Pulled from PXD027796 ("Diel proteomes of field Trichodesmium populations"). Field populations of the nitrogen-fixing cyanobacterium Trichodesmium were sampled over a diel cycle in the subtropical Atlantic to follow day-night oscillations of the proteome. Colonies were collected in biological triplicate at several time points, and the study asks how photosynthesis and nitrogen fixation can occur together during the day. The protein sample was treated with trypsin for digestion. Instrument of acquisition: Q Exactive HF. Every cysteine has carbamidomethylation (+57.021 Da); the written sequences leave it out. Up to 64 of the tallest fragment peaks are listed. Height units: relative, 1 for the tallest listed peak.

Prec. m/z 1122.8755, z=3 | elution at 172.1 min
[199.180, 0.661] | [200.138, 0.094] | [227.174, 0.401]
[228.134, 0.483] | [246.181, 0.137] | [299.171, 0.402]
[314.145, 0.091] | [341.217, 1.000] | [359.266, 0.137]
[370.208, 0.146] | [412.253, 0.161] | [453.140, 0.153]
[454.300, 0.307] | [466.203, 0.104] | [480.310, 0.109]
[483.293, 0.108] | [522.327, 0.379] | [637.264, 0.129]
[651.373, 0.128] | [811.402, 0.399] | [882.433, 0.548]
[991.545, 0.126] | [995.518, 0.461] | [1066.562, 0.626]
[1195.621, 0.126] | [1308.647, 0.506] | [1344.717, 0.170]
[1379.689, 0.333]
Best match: LINLAAAEGHPSAVM[+15.9949]DM[+15.9949]SFANQALACEYLVK
Probability: 90%
Not ruled out: n/a
Mods: oxidation on M15 and oxidation on M17; Elemental formula: C146H232N38O47S3; Theoretical neutral mass: 3365.6094 Da; Share of listed intensity explained: 92%; Observed mass: 3365.605 Da; Residues the ladder does not order: A5-V14, M15-F19, N21-Q22, V30-K31
Peaks accounted for: y2 246.181, y3 359.266, y4 522.327, y5 651.373, y6 811.402, y7 882.433, y8 995.518, y9 1066.562, y11 1308.647, y12 1379.689, b2 227.174, b3 341.217, b4 454.300, b14 1344.717, a2 199.180, internal IN-CO 200.138, internal IN 228.134, internal NLA 299.171, internal ANQ 314.145, internal NLAA 370.208, internal INLA 412.253, internal CEY 453.140